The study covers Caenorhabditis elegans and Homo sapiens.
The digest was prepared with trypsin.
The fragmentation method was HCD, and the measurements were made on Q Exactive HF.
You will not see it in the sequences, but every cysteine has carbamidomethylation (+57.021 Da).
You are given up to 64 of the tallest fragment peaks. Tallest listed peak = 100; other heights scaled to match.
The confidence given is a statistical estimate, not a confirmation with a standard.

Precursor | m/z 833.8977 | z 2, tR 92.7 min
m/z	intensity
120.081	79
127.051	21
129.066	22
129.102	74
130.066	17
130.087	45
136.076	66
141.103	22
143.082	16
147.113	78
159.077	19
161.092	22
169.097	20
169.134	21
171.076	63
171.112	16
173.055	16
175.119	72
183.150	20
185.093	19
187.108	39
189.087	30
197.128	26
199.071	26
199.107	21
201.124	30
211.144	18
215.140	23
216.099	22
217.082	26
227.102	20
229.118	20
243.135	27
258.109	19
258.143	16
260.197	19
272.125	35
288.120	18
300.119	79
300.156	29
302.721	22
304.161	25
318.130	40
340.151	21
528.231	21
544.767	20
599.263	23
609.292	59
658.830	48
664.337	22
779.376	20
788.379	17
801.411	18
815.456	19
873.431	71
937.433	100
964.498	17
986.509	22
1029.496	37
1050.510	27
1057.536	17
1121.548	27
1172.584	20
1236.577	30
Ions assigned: 147.113 (y1) | 260.197 (y2) | 664.337 (y5) | 937.433 (y8) | 1050.510 (y9) | 1121.548 (y10) | 1236.577 (y11) | 189.087 (b2) | 318.130 (b3) | 129.102 (y1-18) | 130.087 (y1-17) | 873.431 (y8-64) | 1172.584 (y11-64) | 171.076 (b2-18) | 300.119 (b3-18) | 528.231 (b5-18) | 599.263 (b6-18) | 161.092 (a2) | 300.156 (internal LDA)
First choice: TSELDAISADM(+15.99)EQIK
Conf.: 99%
Mods: oxidation on M11
Error: +2.5 ppm
Intensity explained: 41%
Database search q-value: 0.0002
Source protein: Probable prefoldin subunit 4 (pfd-4, Q17435)
Position in protein: 95-109
Species: Caenorhabditis elegans
Precursor neutral mass: 1665.781 Da